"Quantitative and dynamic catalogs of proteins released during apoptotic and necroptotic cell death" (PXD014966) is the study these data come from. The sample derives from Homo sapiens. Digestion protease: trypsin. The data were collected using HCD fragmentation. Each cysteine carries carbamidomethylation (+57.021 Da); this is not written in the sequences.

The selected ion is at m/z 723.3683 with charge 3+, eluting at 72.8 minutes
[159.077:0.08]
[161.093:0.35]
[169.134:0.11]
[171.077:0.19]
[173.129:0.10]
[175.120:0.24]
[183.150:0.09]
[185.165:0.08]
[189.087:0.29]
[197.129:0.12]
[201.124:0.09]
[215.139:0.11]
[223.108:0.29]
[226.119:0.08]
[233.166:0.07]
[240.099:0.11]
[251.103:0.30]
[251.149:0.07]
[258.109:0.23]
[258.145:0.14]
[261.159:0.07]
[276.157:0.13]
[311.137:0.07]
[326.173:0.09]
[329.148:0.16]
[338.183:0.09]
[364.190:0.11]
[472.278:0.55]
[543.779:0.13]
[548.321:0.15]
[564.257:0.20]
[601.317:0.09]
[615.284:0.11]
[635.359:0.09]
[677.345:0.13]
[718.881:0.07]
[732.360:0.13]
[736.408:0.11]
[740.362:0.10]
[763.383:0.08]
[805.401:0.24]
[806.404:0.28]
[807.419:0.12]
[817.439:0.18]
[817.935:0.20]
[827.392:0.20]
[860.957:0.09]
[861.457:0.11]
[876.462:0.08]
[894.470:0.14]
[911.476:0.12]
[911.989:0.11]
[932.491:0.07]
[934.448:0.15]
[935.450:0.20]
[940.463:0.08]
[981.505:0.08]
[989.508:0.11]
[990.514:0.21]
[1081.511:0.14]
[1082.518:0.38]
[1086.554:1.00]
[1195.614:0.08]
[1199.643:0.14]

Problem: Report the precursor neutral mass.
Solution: Result 2167.083 Da; calc: (m/z − 1.00728) × 3.

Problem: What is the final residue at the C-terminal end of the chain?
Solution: It is lysine (K).

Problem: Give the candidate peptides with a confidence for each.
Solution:
- TSSATSPISHLPGSLMEPVEK: 0.99

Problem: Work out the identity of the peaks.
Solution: 159.077 is int SA; 161.093 is a2; 169.134 is int PV-28; 171.077 is b2-18; 173.129 is int IS-28; 189.087 is b2; 197.129 is int PV; 201.124 is int IS; 251.149 is int HL; 258.109 is b3-18; 258.145 is y2-18; 276.157 is y2; 326.173 is int EPV; 329.148 is b4-18; 338.183 is int ISH; 472.278 is y4; 543.779 is y10^2; 548.321 is int PISHL; 601.317 is y5; 615.284 is int PGSLME; 718.881 is b15^2; 732.360 is y6; 817.439 is y15^2; 817.935 is y15^2+i; 860.957 is y16^2; 861.457 is y16^2+i; 911.476 is y17^2; 932.491 is y8; 981.505 is y19-18^2; 989.508 is y9; 990.514 is y19^2; 1086.554 is y10; 1199.643 is y11

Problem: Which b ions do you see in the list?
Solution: b2 and b15.

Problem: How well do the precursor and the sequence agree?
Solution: The calculated value is m/z 723.3683, and the resulting error is 0.0 ppm.

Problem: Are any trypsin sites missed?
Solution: None were missed.

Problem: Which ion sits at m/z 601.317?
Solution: m/z 601.317 is y5: the last 5 residues (EPVEK), charge 1+.